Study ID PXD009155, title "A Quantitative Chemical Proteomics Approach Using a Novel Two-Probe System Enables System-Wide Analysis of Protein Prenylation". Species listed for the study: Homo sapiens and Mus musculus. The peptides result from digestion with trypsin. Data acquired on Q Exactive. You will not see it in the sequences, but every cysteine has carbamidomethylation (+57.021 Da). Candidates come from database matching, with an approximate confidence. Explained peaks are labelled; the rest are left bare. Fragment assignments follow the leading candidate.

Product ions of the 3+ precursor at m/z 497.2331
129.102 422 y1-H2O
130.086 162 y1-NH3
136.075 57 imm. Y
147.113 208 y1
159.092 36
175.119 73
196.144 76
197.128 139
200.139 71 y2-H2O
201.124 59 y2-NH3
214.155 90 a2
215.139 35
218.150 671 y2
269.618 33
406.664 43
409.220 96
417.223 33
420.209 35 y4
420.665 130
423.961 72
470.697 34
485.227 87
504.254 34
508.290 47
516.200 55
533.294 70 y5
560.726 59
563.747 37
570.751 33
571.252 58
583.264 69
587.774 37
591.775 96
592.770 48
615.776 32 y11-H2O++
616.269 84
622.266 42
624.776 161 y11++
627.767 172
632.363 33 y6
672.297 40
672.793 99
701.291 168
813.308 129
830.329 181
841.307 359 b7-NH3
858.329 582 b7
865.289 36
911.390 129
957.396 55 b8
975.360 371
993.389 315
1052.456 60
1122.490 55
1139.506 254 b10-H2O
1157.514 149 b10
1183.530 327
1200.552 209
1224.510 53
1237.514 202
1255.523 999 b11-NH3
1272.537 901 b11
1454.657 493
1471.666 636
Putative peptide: QISQAYEVLSDAK and a calcium ion in place of two protons (+37.947 Da), position not fixed by the fragments
Confidence: 90%
Source protein: DnaJ homolog subfamily A member 1 (DNAJA1, P31689)
Position in protein: 47-59
Precursor neutral mass: 1488.677 Da